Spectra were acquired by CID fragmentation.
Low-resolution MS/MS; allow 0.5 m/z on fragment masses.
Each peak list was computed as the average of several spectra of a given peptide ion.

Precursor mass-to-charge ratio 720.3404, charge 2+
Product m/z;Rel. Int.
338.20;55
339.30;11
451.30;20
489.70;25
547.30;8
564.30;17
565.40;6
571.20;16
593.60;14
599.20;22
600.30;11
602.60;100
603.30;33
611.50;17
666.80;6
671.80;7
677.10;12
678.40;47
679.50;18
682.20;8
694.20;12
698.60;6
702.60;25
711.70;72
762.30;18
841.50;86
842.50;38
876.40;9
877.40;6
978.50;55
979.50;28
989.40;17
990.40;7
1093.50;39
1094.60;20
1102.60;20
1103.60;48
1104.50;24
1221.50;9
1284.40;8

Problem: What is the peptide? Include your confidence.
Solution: SMQDHYNLIYR
Est. probability: 99%

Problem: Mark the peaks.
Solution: y2 = 338.20, y3 = 451.30, y7++ = 489.70, y4 = 564.30, y4 isotope = 565.40, a5 = 571.20, b5 = 599.20, b5 isotope = 600.30, y9++ = 611.50, y10++ = 677.10, y5 = 678.40, y5 isotope = 679.50, prec-H2O++ = 711.70, b6 = 762.30, y6 = 841.50, y6 isotope = 842.50, b7 = 876.40, b7 isotope = 877.40, y7 = 978.50, y7 isotope = 979.50, b8 = 989.40, b8 isotope = 990.40, y8 = 1093.50, y8 isotope = 1094.60, b9 = 1102.60, y9 = 1221.50